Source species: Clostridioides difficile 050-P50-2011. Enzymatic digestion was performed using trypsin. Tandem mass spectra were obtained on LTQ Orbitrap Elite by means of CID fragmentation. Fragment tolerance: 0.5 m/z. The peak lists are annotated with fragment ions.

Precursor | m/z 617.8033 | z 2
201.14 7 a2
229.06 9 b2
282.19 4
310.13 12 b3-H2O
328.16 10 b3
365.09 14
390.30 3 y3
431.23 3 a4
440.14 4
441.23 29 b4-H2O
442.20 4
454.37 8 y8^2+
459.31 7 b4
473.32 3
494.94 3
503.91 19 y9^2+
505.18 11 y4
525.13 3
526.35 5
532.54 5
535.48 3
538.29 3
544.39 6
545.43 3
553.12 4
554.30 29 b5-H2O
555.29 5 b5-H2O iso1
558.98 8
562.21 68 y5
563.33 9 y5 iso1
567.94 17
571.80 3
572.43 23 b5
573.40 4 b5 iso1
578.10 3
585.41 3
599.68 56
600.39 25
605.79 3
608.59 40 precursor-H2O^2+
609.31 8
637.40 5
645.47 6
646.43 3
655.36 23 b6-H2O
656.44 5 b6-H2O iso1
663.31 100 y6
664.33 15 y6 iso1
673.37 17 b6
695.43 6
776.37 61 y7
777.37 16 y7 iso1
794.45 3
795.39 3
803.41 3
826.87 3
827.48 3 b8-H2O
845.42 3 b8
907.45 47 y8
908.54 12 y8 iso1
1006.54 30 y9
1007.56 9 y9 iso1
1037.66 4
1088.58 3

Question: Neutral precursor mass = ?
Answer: 1233.592 Da, found by subtracting 1.00728 from the m/z and multiplying the difference by 2.

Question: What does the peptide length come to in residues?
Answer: The peptide has 11 residues.

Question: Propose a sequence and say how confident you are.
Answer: EVVMLTGDNEK
Match probability: 99%